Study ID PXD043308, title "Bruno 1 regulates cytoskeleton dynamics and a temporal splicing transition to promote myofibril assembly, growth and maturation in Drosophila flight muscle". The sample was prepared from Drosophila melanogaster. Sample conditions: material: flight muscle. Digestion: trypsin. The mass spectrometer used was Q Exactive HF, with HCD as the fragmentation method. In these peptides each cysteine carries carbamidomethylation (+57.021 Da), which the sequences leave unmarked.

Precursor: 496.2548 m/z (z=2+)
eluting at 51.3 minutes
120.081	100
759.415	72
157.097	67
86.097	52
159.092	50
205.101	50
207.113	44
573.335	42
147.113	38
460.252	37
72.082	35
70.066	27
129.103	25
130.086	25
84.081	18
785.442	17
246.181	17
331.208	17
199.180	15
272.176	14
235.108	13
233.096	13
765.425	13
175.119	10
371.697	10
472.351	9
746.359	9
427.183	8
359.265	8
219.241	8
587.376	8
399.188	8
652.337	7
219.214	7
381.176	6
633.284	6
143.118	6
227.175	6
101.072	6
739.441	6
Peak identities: 175.119 = y1 +R; 331.208 = y3 +VG; 460.252 = y4 +E; 573.335 = y5 +I; 759.415 = y6 +W; 233.096 = b2 +TM; 371.697 = y6-NH3++; 205.101 = a2; 129.103 = int VG-CO; 157.097 = int VG; 72.082 = imm(V); 86.097 = imm(L/I); 159.092 = imm(W)
Possible sequences:
- TMWIEVGR, probability 99%
Theoretical neutral mass: 990.4957 Da | Precursor error: -0.6 ppm | Bonds covered: 5 of 7 | Source protein: Titin (sls, Q9I7U4) | Location: 18025-18032 | Species: Drosophila melanogaster | Neutral mass: 990.495 Da